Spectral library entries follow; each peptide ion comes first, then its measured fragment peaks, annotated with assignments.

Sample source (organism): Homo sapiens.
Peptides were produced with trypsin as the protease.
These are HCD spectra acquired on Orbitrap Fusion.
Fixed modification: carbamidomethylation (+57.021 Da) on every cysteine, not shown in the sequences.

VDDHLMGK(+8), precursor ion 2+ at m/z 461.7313
123.092, 3
129.102, 5
129.745, 4
133.127, 4
137.103, 21
137.116, 33 = y(1)-H2O
142.388, 7
147.113, 4
155.126, 17 = y(1)
169.096, 17
187.107, 18 = a(2)
194.137, 13 = y(2)-H2O
204.910, 4
210.025, 4
212.147, 45 = y(2)
215.102, 14 = b(2)
217.081, 11
223.154, 6 = internal HL-CO
245.076, 10
251.149, 9 = internal HL
253.094, 20 = internal DH
271.801, 5
290.658, 5
297.168, 11 = y(5)^2
311.543, 5
325.187, 4
343.188, 37 = y(3)
350.107, 11
354.682, 28 = y(6)^2
366.177, 32 = internal DHL
368.120, 48 = internal DDH
403.684, 8 = y(7)-NH3^2
411.695, 5
412.194, 31 = y(7)^2
429.245, 15
439.192, 21 = a(4)
452.722, 5 = parent-H2O^2
453.210, 8 = parent-NH3^2
456.272, 41 = y(4)
467.189, 27 = b(4)
481.203, 57 = internal DDHL
497.221, 8
552.279, 19 = a(5)
564.238, 7
565.313, 13
572.253, 5
580.272, 28 = b(5)
593.335, 33 = y(5)
612.241, 23
669.265, 11
678.392, 9
690.344, 7 = y(6)-H2O
708.360, 37 = y(6)
711.317, 6 = b(6)
768.334, 6 = b(7)
805.368, 14 = y(7)-H2O
822.386, 8
823.384, 100 = y(7)
Match probability: 0.99

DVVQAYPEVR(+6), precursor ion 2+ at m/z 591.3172
120.081, 27
123.988, 3
129.102, 3
133.127, 7
136.076, 46 = immonium Y
159.091, 4
173.129, 3
173.456, 4
175.119, 12
178.053, 4
181.139, 9 = y(1)
185.165, 5
187.108, 48 = a(2)
192.999, 19
197.128, 4
200.103, 4 = internal QA
202.084, 4
210.025, 34
211.009, 13
211.107, 4
212.021, 7
213.160, 4
215.102, 43 = b(2)
215.138, 4
226.020, 6
228.134, 17 = internal VQ
230.143, 3
232.138, 3
242.149, 4
253.655, 7
265.118, 29
269.152, 4
274.119, 7
280.208, 19 = y(2)
293.113, 24
299.171, 6 = internal VQA
303.179, 5
314.172, 11 = b(3)
326.172, 4 = internal PEV
332.197, 6
353.181, 3
363.166, 3 = internal QAY
370.172, 7
387.198, 35
404.226, 16
422.155, 12
425.730, 15 = y(7)-H2O^2
442.234, 3 = b(4)
444.321, 3
450.240, 3
489.278, 8 = y(4)-NH3
492.258, 8
506.303, 49 = y(4)
513.268, 6 = b(5)
517.309, 18
536.245, 4
543.288, 17
612.313, 5
628.352, 4
629.340, 4
630.320, 3
640.304, 3
645.368, 21
646.372, 29
652.346, 4 = y(5)-NH3
660.377, 4
669.366, 47 = y(5)
731.422, 4
739.398, 3
740.404, 100 = y(6)
758.454, 15
759.385, 16
759.446, 15
767.425, 3
777.387, 28
798.390, 4
846.450, 7
850.445, 8 = y(7)-H2O
851.440, 23 = y(7)-NH3
852.430, 8
858.353, 3
868.463, 71 = y(7)
870.479, 6
871.470, 5
875.505, 3
879.544, 26
887.490, 14
888.497, 41
932.486, 4
953.394, 11
967.531, 28 = y(8)
971.407, 24
983.503, 3
998.528, 4
999.545, 7
1016.543, 3
1017.536, 13
1018.555, 4
1033.351, 5
1035.332, 3
Match probability: 0.99

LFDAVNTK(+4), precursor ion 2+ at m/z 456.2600
120.081, 100 = immonium F
125.991, 7
129.102, 13
133.126, 9 = y(1)-H2O
134.238, 8
136.075, 24
137.115, 11
138.387, 8
143.035, 7
143.082, 9
143.118, 16
143.349, 11
143.365, 7
143.506, 7
143.549, 7
151.020, 8
151.137, 13 = y(1)
159.091, 8
160.042, 13
164.916, 8
171.458, 9
171.510, 9
172.665, 8
173.128, 13
176.457, 11
187.071, 10
187.143, 16
199.180, 10
201.123, 22
206.418, 8
207.646, 9
212.041, 14
233.165, 62 = a(2)
243.875, 11
252.186, 17 = y(2)
260.041, 25
263.104, 11
283.139, 10
324.167, 14
342.175, 16
364.538, 10
366.228, 37 = y(3)
398.155, 10
398.223, 12
415.409, 10
439.272, 12
440.286, 12
446.321, 12
465.298, 18 = y(4)
536.332, 23 = y(5)
542.292, 12
611.360, 27
624.407, 20
651.366, 66 = y(6)
652.360, 24
798.432, 38 = y(7)
885.522, 11
Match probability: 0.99